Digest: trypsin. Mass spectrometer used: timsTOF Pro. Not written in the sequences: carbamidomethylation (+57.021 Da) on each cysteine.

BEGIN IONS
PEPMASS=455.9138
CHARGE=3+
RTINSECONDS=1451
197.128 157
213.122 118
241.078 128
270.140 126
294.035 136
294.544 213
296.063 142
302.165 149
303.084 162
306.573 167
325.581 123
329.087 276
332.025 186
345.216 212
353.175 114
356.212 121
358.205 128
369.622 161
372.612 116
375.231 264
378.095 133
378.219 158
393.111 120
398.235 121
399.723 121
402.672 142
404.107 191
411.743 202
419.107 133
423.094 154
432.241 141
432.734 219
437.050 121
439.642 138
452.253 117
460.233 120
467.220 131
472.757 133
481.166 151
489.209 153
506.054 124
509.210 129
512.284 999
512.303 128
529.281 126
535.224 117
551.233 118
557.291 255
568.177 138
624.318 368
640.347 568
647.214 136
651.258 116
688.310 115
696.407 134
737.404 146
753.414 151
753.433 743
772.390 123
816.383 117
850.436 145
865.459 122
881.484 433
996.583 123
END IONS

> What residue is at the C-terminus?
Arginine (R).

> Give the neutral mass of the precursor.
1364.720 Da, i.e. (m/z − 1.00728) × 3.

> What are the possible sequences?
1) LEELQLQHSLR (very strong, 98%)

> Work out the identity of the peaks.
y4	512.284
y6	753.433
y5	640.347
y7	881.484
y3	375.231
y7-NH3^2	432.734
y7-H2O^2	432.241
y3-NH3	358.205

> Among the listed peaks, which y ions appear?
y3, y4, y5, y6 and y7.

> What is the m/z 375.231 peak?
The ion y3 gives the peak at m/z 375.231; it corresponds to the last 3 residues (SLR), charge 1+.

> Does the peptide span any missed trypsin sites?
No.